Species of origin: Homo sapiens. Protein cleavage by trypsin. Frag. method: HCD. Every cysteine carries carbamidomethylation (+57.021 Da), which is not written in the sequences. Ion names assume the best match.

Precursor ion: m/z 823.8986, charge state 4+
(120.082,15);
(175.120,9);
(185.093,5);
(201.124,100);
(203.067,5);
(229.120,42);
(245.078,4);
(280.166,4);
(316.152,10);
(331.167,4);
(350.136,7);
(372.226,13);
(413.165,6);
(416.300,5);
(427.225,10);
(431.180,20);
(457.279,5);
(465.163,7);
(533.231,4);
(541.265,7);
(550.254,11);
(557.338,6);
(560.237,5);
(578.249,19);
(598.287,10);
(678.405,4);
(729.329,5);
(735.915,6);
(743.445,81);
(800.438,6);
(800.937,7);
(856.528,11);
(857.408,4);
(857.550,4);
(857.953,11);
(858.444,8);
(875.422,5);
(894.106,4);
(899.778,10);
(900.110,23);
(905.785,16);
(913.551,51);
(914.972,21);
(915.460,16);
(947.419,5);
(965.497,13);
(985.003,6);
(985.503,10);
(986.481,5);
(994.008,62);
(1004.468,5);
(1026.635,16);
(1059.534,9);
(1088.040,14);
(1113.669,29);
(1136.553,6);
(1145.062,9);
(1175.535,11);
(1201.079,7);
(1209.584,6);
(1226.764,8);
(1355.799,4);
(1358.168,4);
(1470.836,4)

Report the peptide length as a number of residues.
30 amino acid residues.

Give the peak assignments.
120.082 (imm F), 175.120 (y1), 185.093 (int. PS), 201.124 (a2), 203.067 (int. SD), 229.120 (b2), 245.078 (int. DE), 316.152 (b3), 350.136 (int. SDF), 372.226 (y6^2), 413.165 (b4-H2O), 416.300 (y3), 431.180 (b4), 457.279 (y8^2), 541.265 (int. PSLEN), 550.254 (a5), 557.338 (y10^2), 560.237 (b5-H2O), 578.249 (b5), 598.287 (int. PSLENG), 678.405 (y12^2), 735.915 (y13^2), 743.445 (y6), 800.438 (y14^2), 800.937 (y14^2+i), 856.528 (y7), 857.408 (b8-H2O), 857.953 (y15^2), 875.422 (b8), 905.785 (y25^3), 913.551 (y8), 914.972 (y16^2), 965.497 (y17^2), 985.003 (y18-H2O^2), 985.503 (y18-NH3^2), 994.008 (y18^2), 1004.468 (b9), 1026.635 (y9), 1059.534 (y19^2), 1088.040 (y20^2), 1113.669 (y10), 1136.553 (y21-NH3^2), 1145.062 (y21^2), 1175.535 (b11), 1201.079 (y22-NH3^2), 1209.584 (y22^2), 1226.764 (y11), 1355.799 (y12), 1358.168 (y25^2), 1470.836 (y13)

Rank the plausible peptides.
DLSDFPSLENGMGTNDEDELSLGLPTELKR - 99%

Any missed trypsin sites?
The peptide has 1, after K29.